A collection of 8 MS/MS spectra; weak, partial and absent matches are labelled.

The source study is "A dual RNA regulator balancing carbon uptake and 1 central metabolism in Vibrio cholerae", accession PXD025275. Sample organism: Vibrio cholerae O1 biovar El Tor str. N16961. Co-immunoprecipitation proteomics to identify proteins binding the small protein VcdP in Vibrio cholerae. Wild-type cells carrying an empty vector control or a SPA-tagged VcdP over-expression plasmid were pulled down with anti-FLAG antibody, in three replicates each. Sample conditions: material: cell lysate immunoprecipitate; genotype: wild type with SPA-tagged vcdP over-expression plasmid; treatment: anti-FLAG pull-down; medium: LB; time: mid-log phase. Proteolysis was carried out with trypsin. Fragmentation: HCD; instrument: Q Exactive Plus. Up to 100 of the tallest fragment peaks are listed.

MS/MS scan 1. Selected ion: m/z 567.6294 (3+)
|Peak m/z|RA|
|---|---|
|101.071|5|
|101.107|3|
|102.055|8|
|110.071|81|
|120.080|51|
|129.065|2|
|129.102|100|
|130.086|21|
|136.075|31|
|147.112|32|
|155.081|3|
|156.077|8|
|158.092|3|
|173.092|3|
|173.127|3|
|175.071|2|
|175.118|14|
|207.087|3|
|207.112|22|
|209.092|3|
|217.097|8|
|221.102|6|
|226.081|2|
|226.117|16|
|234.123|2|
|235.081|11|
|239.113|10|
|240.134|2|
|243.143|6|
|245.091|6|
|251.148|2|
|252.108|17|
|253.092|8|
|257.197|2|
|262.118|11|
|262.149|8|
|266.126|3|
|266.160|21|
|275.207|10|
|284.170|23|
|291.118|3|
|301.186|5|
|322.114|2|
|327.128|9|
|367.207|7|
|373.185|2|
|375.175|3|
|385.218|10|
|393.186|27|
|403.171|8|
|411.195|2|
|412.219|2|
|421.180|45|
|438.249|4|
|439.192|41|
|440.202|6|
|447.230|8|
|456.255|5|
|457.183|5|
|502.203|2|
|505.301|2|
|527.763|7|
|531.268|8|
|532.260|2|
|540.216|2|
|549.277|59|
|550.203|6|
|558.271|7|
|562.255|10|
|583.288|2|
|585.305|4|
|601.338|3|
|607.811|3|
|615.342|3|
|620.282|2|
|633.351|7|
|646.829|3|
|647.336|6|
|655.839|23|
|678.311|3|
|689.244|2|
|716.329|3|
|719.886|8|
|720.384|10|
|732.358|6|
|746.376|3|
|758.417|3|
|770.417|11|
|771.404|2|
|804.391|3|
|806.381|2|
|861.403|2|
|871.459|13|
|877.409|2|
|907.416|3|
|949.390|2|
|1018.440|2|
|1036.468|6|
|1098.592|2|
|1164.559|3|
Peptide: FNKPDNITHQTEKK at M+1 - confident, 99%
Modifications: none
Formula: C74H118N22O24
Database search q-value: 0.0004
Order not fixed by the main ion series: F1-N2, P4-D5, T11-E12
Assignments: y1 (147.11); y2 (275.21); y4 (505.30); y5 (633.35); y6 (770.42); y7 (871.46); y9 (1098.59); y11++ (655.84); y12++ (719.89); b2 (262.12); b6 (716.33); y1-H2O (129.10); y1-NH3 (130.09); y2-H2O (257.20); y5-H2O (615.34); y11-H2O++ (646.83); y11-NH3++ (647.34); b2-NH3 (245.09); b3-NH3 (373.19); a2 (234.12); int PDN (327.13); immonium Q (101.07); immonium K (101.11); immonium E (102.06); immonium H (110.07); immonium F (120.08); y12++ isotope (720.38)

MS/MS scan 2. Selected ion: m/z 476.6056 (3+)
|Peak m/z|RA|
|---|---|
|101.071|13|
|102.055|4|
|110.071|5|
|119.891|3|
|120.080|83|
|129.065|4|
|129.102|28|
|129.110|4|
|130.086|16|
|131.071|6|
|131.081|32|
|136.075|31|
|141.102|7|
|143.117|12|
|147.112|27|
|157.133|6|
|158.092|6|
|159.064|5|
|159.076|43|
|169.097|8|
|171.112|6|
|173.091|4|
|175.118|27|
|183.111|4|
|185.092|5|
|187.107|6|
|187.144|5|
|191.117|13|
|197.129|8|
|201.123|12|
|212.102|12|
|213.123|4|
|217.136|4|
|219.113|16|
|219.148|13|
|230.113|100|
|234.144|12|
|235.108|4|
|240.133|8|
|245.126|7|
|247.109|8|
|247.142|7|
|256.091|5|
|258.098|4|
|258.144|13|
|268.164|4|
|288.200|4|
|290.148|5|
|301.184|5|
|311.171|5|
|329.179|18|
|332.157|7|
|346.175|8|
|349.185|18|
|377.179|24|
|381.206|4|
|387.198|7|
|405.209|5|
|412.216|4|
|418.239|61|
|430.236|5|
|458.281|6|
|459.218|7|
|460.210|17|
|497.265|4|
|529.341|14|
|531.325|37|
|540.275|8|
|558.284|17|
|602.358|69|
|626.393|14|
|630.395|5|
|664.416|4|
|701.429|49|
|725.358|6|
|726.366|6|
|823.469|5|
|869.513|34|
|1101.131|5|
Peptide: SAAVTQPAVAIGVSR at M+1 - confident, 99%
Modifications: none
Formula: C61H107N19O20
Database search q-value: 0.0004
Order not fixed by the main ion series: S1-A2, T5-Q6, P7-A8, G12-S14
Assignments: y1 (175.12); y4 (418.24); y5 (531.33); y6 (602.36); y7 (701.43); y9 (869.51); b2 (159.08); b3 (230.11); b4 (329.18); b6 (558.28); b8 (726.37); y1-NH3 (158.09); y2-NH3 (245.13); b3-H2O (212.10); b4-H2O (311.17); b5-H2O (412.22); b6-H2O (540.28); a2 (131.08); a4 (301.18); int PA-CO (141.10); int AV-CO (143.12); int PA (169.10); int AV (171.11); int VT-H2O (183.11); int VS (187.11); int VT (201.12); int PAV (268.16); immonium Q (101.07)

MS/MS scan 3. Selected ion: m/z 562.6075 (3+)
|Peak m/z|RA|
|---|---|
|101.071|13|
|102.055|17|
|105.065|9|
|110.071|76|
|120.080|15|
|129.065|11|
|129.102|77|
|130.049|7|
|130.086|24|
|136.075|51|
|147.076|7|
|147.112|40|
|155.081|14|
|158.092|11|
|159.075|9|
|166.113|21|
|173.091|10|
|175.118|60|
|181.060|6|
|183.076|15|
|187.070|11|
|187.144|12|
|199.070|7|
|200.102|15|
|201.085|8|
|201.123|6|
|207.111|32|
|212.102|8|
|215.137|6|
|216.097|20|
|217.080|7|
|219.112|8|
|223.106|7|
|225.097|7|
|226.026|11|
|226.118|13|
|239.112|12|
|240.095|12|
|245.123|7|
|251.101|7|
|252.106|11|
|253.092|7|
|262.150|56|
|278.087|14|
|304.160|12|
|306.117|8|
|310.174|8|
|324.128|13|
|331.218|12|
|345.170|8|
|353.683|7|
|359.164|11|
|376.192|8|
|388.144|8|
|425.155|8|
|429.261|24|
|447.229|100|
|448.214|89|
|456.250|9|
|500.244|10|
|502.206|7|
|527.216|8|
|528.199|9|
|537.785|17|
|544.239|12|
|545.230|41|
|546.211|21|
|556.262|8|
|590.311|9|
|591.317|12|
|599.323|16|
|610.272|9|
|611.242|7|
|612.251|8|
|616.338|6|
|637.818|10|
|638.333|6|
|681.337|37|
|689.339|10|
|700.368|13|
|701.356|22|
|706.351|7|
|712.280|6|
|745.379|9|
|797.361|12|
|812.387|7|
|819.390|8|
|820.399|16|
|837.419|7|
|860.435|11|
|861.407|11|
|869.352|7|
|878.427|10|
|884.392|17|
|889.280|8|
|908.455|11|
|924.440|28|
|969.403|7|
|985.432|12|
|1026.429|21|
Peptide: ADHSAEPVTAPYDRR at M+1 - confident, 99%
Modifications: none
Formula: C71H109N23O25
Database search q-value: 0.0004
Order not fixed by the main ion series: A1-D2, A5-E6, P7-A10, P11-D13
Assignments: y1 (175.12); y2 (331.22); y2++ (166.11); y5++ (353.68); y9++ (537.79); y11++ (637.82); y12++ (681.34); b2 (187.07); b3 (324.13); b6 (611.24); y1-NH3 (158.09); y5-NH3 (689.34); y5-NH3++ (345.17); y7-H2O (860.44); b3-H2O (306.12); a2 (159.08); precursor-H2O+++ (556.26); immonium E (102.06); immonium H (110.07); immonium Y (136.08); b6 isotope (612.25)

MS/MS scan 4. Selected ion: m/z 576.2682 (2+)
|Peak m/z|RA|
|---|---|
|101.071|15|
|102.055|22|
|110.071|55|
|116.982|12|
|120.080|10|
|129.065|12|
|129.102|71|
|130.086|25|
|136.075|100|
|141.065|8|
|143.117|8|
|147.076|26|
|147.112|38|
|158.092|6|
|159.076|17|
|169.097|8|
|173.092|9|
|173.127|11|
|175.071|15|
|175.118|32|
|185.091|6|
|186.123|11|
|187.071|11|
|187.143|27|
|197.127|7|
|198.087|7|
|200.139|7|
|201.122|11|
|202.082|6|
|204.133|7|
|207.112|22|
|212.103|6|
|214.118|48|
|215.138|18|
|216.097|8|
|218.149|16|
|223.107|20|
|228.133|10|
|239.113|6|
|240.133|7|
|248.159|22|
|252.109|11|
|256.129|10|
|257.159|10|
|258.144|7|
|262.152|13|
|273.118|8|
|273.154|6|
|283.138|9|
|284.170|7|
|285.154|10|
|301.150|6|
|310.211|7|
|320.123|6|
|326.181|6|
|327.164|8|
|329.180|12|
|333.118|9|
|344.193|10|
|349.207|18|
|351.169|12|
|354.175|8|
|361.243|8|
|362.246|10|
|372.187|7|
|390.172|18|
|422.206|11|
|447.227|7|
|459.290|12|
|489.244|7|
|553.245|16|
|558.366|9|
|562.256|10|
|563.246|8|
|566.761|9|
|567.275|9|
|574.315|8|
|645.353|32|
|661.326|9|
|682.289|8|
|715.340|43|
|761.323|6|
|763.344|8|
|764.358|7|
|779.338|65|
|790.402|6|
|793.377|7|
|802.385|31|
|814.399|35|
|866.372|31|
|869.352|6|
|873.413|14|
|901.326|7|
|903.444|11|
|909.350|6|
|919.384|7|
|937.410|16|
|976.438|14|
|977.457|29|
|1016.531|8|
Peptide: GGVASPEMAM(ox)GK at M+1 - confident, 99%
Modifications: oxidation on M10
Formula: C46H79N13O17S2
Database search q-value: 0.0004
Order not fixed by the main ion series: G1-V3
Assignments: y1 (147.11); y2 (204.13); y3 (351.17); y4 (422.21); y5 (553.25); y6 (682.29); y7 (779.34); y7++ (390.17); y8 (866.37); y9 (937.41); b3 (214.12); b4 (285.15); b5 (372.19); y1-H2O (129.10); y1-NH3 (130.09); y5-CH4SO (489.24); y7-CH4SO (715.34); y7-H2O (761.32); y9-CH4SO (873.41); b5-H2O (354.18); a3 (186.12); a4 (257.16); a5 (344.19); precursor-H2O++ (566.76); int GVA (228.13); int VAS-H2O (240.13); int ASP (256.13); int VAS (258.14); immonium E (102.06)

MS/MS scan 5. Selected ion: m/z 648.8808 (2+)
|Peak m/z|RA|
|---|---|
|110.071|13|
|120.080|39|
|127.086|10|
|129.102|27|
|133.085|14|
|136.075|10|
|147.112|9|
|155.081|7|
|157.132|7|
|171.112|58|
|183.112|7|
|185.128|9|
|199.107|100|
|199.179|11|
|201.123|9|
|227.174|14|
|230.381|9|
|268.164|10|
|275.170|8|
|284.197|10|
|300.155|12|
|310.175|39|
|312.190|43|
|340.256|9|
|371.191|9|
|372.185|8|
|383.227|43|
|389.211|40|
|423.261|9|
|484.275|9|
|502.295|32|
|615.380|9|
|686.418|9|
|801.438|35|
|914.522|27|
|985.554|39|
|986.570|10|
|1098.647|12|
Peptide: (+26)-TALAIDAIINQK - fairly confident, 85%; alternatively other - doubtful, 15%
Modifications: an acetaldehyde adduct on the N-terminus
Precursor mass error: +1.7 ppm
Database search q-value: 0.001
Order not fixed by the main ion series: T1-A2
Assignments: y1 (147.11); y2 (275.17); y3 (389.21); y4 (502.30); y5 (615.38); y6 (686.42); y7 (801.44); y8 (914.52); y9 (985.55); y10 (1098.65); b2 (199.11); b3 (312.19); b4 (383.23); y1-H2O (129.10); y3-NH3 (372.19); y9-H2O++ (484.28); a2 (171.11); a3 (284.20); int AL-CO (157.13); int AL (185.13); int II-CO (199.18); int II (227.17); int AID (300.16); int AIDA (371.19)

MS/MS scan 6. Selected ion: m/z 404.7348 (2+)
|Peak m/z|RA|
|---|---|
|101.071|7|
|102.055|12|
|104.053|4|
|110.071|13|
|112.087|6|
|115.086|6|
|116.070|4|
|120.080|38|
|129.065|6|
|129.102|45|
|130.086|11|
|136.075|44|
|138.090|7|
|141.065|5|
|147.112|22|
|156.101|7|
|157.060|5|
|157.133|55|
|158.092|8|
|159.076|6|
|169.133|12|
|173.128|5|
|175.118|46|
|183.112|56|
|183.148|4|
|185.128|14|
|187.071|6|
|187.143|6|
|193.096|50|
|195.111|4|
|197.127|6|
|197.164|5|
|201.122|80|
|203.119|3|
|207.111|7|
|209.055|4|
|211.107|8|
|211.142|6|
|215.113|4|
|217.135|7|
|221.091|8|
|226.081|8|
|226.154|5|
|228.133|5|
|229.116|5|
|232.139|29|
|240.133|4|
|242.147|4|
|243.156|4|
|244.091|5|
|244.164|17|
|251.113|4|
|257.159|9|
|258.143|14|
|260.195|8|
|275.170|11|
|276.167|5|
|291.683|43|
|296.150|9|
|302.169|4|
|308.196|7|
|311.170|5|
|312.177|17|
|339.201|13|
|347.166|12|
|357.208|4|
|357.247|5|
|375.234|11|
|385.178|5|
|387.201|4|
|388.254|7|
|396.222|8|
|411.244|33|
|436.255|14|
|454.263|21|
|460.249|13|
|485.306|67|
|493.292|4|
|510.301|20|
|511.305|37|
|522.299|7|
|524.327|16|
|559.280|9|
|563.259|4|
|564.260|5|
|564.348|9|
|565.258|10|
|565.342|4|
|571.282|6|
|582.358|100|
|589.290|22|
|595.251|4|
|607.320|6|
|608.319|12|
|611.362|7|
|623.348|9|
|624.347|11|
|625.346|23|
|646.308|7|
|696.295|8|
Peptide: ALNPH(ox)IK - doubtful, 35%; alternatively other - leaning, 65%
Assignments: y1 (147.11); y2 (260.20); y4 (510.30); y5 (624.35); b2 (185.13); b4 (396.22); y1-H2O (129.10); y1-NH3 (130.09); y5-NH3 (607.32); a2 (157.13); immonium H (110.07)

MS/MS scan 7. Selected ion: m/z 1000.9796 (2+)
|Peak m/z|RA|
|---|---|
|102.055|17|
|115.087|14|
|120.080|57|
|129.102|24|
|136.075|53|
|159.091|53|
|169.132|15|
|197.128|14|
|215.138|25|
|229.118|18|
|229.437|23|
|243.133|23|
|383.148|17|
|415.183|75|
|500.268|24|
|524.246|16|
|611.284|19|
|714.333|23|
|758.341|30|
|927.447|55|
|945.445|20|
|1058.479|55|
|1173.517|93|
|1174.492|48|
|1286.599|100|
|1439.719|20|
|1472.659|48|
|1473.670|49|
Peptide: IEGDLWLDNSVFSGYER at M+1 - confident, 99%
Modifications: none
Formula: C90H130N22O30
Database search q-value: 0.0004
Order not fixed by the main ion series: I1-E2, G3-D4, N9-V11, G14-R17
Assignments: y4 (524.25); y5 (611.28); y6 (758.34); y9 (1058.48); y10 (1173.52); y11 (1286.60); y12 (1472.66); b2 (243.13); b4 (415.18); b6 (714.33); a2 (215.14); int DL (229.12); immonium E (102.06); immonium F (120.08); immonium Y (136.08); immonium W (159.09); y12 isotope (1473.67)

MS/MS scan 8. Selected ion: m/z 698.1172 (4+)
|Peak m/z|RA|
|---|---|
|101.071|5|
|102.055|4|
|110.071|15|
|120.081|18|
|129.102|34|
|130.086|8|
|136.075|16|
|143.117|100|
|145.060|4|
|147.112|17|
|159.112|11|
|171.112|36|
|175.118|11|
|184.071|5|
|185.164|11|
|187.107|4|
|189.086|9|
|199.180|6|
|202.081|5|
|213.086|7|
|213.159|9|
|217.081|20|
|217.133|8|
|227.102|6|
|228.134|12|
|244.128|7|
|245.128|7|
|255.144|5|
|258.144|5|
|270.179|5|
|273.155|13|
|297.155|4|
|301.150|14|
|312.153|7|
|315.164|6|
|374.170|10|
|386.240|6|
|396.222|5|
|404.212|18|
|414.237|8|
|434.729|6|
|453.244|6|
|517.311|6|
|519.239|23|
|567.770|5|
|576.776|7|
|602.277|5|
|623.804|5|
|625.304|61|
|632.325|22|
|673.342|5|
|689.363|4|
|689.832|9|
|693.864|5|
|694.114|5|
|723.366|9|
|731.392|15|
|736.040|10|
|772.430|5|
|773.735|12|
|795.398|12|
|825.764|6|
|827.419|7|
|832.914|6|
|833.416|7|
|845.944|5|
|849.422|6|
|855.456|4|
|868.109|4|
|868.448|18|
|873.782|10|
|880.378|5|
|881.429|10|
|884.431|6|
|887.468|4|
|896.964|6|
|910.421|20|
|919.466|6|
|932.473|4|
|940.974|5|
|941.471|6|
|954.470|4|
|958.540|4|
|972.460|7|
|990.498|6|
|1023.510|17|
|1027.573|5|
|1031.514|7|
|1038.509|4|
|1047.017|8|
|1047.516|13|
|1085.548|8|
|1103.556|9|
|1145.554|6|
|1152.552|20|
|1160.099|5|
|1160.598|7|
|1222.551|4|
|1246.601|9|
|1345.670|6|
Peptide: GLGSGVIINADKGYVVTNYHVIN(deam)GAEK - confident, 98%
Modifications: deamidation on N23
Formula: C124H197N33O40
Precursor mass error: +0.0 ppm
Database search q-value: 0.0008
Order not fixed by the main ion series: G1-L2, G5-V6, N9-A10, G13-V15, G24-E26
Assignments: y1 (147.11); y4 (404.21); y5 (519.24); y6 (632.33); y7 (731.39); y8 (868.45); y8++ (434.73); y9 (1031.51); y10 (1145.55); y11 (1246.60); y11++ (623.80); y12 (1345.67); y12++ (673.34); y15++ (832.91); y16++ (896.96); y17++ (954.47); y19++ (1047.02); y20++ (1103.56); y20+++ (736.04); y21++ (1160.10); y21+++ (773.74); y23+++ (825.76); y25+++ (873.78); b2 (171.11); b3 (228.13); b4 (315.16); b16++ (772.43); y1-H2O (129.10); y1-NH3 (130.09); y2-H2O (258.14); y14-H2O++ (795.40); y19-NH3++ (1038.51); b4-H2O (297.16); b6-H2O (453.24); a2 (143.12); precursor-NH3++++ (693.86); int GS (145.06); int GSG-H2O (184.07); int VI-CO (185.16); int GSG (202.08); int VI (213.16); int DK (244.13); int GVI (270.18); int DKG (301.15); immonium E (102.06); immonium H (110.07); immonium Y (136.08); precursor-NH3++++ isotope (694.11); y15++ isotope (833.42); y19++ isotope (1047.52); y21++ isotope (1160.60)